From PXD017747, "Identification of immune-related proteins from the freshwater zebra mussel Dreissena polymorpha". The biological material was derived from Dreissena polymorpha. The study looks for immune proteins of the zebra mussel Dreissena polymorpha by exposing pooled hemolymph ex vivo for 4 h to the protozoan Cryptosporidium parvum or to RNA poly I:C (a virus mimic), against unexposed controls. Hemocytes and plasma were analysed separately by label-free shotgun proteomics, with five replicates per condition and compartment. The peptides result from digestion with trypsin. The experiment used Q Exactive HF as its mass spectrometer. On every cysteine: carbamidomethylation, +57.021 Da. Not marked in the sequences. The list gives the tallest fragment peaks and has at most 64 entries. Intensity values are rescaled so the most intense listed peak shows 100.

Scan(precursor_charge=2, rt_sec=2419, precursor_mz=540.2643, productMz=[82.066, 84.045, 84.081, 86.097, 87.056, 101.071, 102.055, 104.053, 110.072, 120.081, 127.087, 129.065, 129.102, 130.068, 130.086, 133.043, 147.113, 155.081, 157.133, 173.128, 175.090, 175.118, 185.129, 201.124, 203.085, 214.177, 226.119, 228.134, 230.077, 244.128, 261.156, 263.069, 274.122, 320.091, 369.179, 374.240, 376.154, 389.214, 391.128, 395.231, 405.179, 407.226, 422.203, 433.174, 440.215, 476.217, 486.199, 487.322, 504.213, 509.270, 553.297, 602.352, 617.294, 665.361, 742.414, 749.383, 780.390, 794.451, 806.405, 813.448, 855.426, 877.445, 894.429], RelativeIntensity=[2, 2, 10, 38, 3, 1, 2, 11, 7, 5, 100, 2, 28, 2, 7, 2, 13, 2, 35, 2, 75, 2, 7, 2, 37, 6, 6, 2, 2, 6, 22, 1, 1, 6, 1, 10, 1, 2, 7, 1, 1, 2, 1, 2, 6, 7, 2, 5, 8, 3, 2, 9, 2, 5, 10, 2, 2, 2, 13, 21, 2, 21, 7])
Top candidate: AMAGM[+15.9949]DLINK (confidence 99%)
Modifications: oxidation on M5
Molecular formula: C44H78N12O15S2
Monoisotopic mass: 1078.5151 Da
Share of listed intensity explained: 59%
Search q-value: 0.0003
Source protein: Vitellogenin domain-containing protein (DPMN_192633, A0A9D4BFA6)
Protein positions: 853-862
Order not shown by the fragments: A1-M2
Interpreted peaks:
175.090  a2+
86.097  imm L/I
203.085  b2+
129.102  y1-H2O+
261.156  y2+
813.448  y8-CH4SO+
877.445  y8+
147.113  y1+
806.405  y7+
104.053  imm M
374.240  y3+
84.081  imm K-NH3
602.352  y5+
130.086  y1-NH3+
391.128  internal AGM[+15.9949]D
320.091  internal GM[+15.9949]D
244.128  y2-NH3+
487.322  y4+
87.056  imm N
433.174  internal GM[+15.9949]DL
228.134  internal IN
749.383  y6+
129.065  internal AG
263.069  internal M[+15.9949]D
376.154  internal M[+15.9949]DL
274.122  b3+
101.071  internal AG-CO